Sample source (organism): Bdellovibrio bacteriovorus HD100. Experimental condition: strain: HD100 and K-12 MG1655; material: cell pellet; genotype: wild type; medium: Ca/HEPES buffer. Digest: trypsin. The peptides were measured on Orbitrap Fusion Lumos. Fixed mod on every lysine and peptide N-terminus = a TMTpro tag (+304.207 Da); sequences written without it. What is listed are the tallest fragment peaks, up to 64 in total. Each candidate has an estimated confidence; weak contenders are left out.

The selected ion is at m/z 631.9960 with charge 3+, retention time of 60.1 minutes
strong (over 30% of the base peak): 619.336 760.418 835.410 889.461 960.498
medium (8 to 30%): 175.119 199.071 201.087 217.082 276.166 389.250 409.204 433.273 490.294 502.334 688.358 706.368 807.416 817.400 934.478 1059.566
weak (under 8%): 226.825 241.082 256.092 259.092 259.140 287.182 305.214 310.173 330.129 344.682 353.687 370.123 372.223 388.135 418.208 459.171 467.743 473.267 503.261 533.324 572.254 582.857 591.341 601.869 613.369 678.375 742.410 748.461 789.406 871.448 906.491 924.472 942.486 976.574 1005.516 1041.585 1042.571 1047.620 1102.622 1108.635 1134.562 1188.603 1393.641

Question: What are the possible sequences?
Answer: QGESEVAEEELLTR - high, 99%

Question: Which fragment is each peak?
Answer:
y1 175.119
y2 276.166
y3 389.250
y4 502.334
y6 760.418
y7 889.461
y8 960.498
y9 1059.566
y10 1188.603
b1 433.273
b2 490.294
b3 619.336
b4 706.368
b5 835.410
b6 934.478
b7 1005.516
b8 1134.562
y2-NH3 259.140
y3-NH3 372.223
y5-H2O 613.369
y6-H2O 742.410
y7-H2O 871.448
y8-H2O 942.486
b2-NH3 473.267
b4-H2O 688.358
b5-H2O 817.400
a3 591.341
a4 678.375
a5 807.416
ES-H2O internal 199.071
AE internal 201.087
ES internal 217.082
EE-H2O internal 241.082
EE internal 259.092
AEE internal 330.129
EEE-H2O internal 370.123
EEE internal 388.135
AEEE internal 459.171
intact tag 305.214

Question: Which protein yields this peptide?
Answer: Iron-regulated protein frpA (frpA, Q6MNW7), residues 570 to 583.